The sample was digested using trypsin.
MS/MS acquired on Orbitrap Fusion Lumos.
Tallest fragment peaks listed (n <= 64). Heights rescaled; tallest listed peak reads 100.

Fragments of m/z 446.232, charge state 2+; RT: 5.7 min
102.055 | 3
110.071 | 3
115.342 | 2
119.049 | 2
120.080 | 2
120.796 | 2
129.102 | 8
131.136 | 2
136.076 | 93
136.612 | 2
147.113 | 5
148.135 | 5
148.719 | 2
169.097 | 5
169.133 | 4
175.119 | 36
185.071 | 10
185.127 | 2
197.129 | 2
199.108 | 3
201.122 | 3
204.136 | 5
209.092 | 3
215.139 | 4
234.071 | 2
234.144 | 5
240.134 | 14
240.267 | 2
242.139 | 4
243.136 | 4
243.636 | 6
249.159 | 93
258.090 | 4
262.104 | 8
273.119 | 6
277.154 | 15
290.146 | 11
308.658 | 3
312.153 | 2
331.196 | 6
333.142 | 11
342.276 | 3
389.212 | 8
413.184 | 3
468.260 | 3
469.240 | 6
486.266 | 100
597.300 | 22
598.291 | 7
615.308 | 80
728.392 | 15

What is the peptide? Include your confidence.
YIEPVDR
Confidence: very high

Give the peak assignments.
102.055 is imm. E, 136.076 is imm. Y, 169.133 is int PV-CO, 175.119 is y1, 197.129 is int PV, 215.139 is int IE-CO, 243.136 is int IE, 243.636 is y4^2, 249.159 is a2, 273.119 is y2-NH3, 277.154 is b2, 290.146 is y2, 312.153 is int PVD, 389.212 is y3, 468.260 is y4-H2O, 469.240 is y4-NH3, 486.266 is y4, 597.300 is y5-H2O, 615.308 is y5, 728.392 is y6

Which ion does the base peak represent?
The signal at m/z 486.266 is annotated y4: the last 4 residues (PVDR), charge 1+.

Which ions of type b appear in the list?
b2.

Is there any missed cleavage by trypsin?
No missed cleavages.

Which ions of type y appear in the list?
y1, y2, y3, y4, y5 and y6.